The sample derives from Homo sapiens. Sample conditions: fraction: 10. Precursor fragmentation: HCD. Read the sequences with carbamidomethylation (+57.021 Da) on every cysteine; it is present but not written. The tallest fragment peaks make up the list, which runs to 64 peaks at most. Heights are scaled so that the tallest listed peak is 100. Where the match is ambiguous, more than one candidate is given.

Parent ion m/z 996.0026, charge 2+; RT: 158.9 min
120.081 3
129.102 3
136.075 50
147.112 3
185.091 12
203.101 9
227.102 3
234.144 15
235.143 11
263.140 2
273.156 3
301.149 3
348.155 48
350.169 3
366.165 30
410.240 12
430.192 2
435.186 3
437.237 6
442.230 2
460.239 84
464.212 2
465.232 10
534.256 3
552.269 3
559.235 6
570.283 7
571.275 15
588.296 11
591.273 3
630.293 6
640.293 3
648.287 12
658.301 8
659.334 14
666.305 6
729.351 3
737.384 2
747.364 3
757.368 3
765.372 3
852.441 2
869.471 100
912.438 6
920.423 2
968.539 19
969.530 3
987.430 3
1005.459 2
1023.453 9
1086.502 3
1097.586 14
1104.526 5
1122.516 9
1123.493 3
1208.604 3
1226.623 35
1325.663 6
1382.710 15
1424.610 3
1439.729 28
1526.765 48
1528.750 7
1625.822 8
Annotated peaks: 147.112 = y1, 234.144 = y2, 460.239 = y4, 588.296 = y5, 659.334 = y6, 869.471 = y8, 968.539 = y9, 1097.586 = y10, 1226.623 = y11, 1382.710 = y13, 1439.729 = y14, 1526.765 = y15, 1625.822 = y16, 203.101 = b2, 366.165 = b3, 465.232 = b4, 552.269 = b5, 666.305 = b7, 765.372 = b8, 1023.453 = b10, 1122.516 = b11, 129.102 = y1-H2O, 442.230 = y4-H2O, 570.283 = y5-H2O, 571.275 = y5-NH3, 852.441 = y8-NH3, 1208.604 = y11-H2O, 185.091 = b2-H2O, 348.155 = b3-H2O, 534.256 = b5-H2O, 591.273 = b6-H2O, 747.364 = b8-H2O, 1005.459 = b10-H2O, 1104.526 = b11-H2O, 437.237 = a4, 737.384 = a8, 227.102 = internal PE, 235.143 = internal YV-CO, 263.140 = internal YV, 301.149 = internal VSGG, 350.169 = internal YVS, 410.240 = internal PLAQ, 136.075 = Imm-Y
Peptide candidates:
1) TTYVSGGVEEVPLAQPESK (0.99)
Modified residues: none
Chemical formula: C87H139N21O32
Precursor error: +0.6 ppm
Residues the ladder does not order: P12-L13, P16-E17